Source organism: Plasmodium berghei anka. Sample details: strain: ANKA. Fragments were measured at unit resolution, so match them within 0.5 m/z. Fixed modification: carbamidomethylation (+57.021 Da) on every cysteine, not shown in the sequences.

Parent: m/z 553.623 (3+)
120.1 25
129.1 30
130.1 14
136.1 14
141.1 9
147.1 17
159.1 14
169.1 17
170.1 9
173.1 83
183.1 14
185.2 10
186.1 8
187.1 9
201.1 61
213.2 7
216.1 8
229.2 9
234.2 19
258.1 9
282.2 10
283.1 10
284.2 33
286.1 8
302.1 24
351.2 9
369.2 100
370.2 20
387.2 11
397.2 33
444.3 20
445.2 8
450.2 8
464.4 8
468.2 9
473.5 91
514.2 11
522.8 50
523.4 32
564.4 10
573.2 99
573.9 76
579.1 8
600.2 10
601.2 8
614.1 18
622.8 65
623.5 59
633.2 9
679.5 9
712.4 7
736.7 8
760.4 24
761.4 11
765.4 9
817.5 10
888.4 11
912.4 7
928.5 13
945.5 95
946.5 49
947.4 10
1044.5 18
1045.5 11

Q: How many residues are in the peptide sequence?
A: Its length is 15 residues.

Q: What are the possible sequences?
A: EGDIVTVGQCRPLSK
Estimated probability: 0.99

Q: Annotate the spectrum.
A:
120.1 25 ?
129.1 30 y(1)-H2O
130.1 14 ?
136.1 14 ?
141.1 9 ?
147.1 17 y(1)
159.1 14 a(2)
169.1 17 b(2)-H2O
170.1 9 ?
173.1 83 ?
183.1 14 ?
185.2 10 ?
186.1 8 ?
187.1 9 b(2)
201.1 61 ?
213.2 7 ?
216.1 8 y(2)-H2O
229.2 9 ?
234.2 19 y(2)
258.1 9 ?
282.2 10 ?
283.1 10 ?
284.2 33 b(3)-H2O
286.1 8 ?
302.1 24 b(3)
351.2 9 ?
369.2 100 ?
370.2 20 ?
387.2 11 a(4)
397.2 33 b(4)-H2O
444.3 20 y(4)
445.2 8 y(4) iso1
450.2 8 b(9)++
464.4 8 ?
468.2 9 ?
473.5 91 y(8)++
514.2 11 b(5)
522.8 50 y(9)++
523.4 32 ?
564.4 10 ?
573.2 99 y(10)++
573.9 76 ?
579.1 8 ?
600.2 10 ?
601.2 8 ?
614.1 18 ?
622.8 65 y(11)++
623.5 59 ?
633.2 9 ?
679.5 9 y(12)++
712.4 7 ?
736.7 8 y(13)++
760.4 24 y(6)
761.4 11 y(6) iso1
765.4 9 y(14)++
817.5 10 ?
888.4 11 y(7)
912.4 7 ?
928.5 13 y(8)-NH3
945.5 95 y(8)
946.5 49 y(8) iso1
947.4 10 ?
1044.5 18 y(9)
1045.5 11 y(9) iso1

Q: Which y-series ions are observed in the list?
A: y1, y2, y4, y6, y7, y8, y9, y10, y11, y12, y13 and y14.

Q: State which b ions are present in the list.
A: b2, b3, b5 and b9.

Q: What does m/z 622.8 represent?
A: Ion y(11)++ is the peak at m/z 622.8: the last 11 residues (VTVGQCRPLSK), charge 2+.